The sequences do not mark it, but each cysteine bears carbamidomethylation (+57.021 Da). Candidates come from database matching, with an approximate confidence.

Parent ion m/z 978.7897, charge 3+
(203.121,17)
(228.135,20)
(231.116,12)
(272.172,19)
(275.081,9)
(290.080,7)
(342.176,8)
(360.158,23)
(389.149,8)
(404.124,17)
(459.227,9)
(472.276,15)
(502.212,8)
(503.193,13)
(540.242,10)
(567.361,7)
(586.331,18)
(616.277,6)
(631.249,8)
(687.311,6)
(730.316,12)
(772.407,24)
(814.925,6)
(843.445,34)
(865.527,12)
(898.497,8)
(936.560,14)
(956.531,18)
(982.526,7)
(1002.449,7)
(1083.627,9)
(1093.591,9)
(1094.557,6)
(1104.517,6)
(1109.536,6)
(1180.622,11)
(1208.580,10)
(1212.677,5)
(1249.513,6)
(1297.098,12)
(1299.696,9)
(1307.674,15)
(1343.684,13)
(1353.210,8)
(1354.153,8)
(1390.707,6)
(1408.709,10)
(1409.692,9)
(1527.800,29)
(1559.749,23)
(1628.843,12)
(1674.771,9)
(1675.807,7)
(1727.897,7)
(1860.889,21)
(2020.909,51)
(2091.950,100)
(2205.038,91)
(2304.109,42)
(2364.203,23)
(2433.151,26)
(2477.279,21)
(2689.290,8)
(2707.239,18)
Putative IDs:
* [Carbamyl]-AINCEVIACSVDSEYSHLAWTNVPR (favoured, 75%)
* anything else (outside chance, 25%)
Precursor neutral mass: 2933.347 Da
Peak assignments:
272.172	y2+
586.331	y5+
772.407	y6+
843.445	y7+
956.531	y8+
1093.591	y9+
1180.622	y10+
1343.684	y11+
1559.749	y13+
1674.771	y14+
1860.889	y16+
2020.909	y17+
2205.038	y19+
2304.109	y20+
2433.151	y21+
1297.098	y22++
2707.239	y23+
228.135	b2+
342.176	b3+
502.212	b4+
631.249	b5+
730.316	b6+
1002.449	y17-NH3++
275.081	int NC
290.080	int CE
389.149	int CEV
404.124	int NCE
503.193	int NCEV

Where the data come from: Sampled organism(s): Nematostella vectensis. Protein cleavage by trypsin. Instrument used: Q Exactive. Peaks come from MaxQuant's processed lists, in which most multiply charged fragments are given as 1+.